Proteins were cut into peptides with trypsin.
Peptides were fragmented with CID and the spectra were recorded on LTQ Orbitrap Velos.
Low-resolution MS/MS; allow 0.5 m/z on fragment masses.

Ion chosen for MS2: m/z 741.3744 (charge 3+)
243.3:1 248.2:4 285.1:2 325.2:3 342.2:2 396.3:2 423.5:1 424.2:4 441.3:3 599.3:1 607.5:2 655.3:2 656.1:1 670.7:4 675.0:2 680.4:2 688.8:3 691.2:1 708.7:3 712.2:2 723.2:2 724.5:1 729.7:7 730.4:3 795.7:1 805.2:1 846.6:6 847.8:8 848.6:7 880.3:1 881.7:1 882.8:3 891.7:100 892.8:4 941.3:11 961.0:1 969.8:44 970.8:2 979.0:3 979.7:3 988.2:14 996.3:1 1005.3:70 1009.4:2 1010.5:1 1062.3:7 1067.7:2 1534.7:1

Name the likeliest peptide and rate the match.
1. VNAGVSSQGLYHYPATITDTK (prob. 99%)

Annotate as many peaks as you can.
y2 248.2; y8 846.6; y11^2+ 655.3; y12^2+ 712.2; y15^2+ 847.8; y16^2+ 891.7; y17^2+ 941.3; y18^2+ 969.8; y19^2+ 1005.3; y19^3+ 670.7; y20^2+ 1062.3; y20^3+ 708.7; b3 285.1; b4 342.2; b5 441.3; b13^2+ 688.8; b19^2+ 988.2; b4-NH3 325.2; b19-H2O^2+ 979.0